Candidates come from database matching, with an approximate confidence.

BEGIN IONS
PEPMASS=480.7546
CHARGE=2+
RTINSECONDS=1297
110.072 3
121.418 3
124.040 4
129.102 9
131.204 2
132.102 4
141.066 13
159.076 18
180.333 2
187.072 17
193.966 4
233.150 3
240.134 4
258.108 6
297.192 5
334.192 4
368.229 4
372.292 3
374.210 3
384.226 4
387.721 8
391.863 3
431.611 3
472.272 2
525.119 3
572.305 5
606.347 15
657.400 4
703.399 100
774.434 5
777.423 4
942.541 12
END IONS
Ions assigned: {"y7+": 703.40, "a2+": 159.08, "b2+": 187.07, "y6+": 606.35, "y8++": 387.72, "b3+": 258.11, "y8+": 774.43, "int(PAKSST)": 572.31, "int(PAK)": 297.19, "int(APAK)": 368.23, "int(PAKS)": 384.23, "int(APA)": 240.13, "y1+": 132.10, "y2+": 233.15}
Likeliest peptide: GEAPAKSSTL - almost certain, 99%
Modifications: none
Formula: C40H69N11O16
Explained intensity: 71%
Taxon: Homo sapiens
Residues whose order the peaks leave open: G1-E2, A5-S8

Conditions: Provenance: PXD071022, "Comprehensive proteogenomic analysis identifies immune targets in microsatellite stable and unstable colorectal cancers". Source organism: Homo sapiens. No enzymatic digestion preceded the measurement of these peptides. Instrument used: Orbitrap Ascend.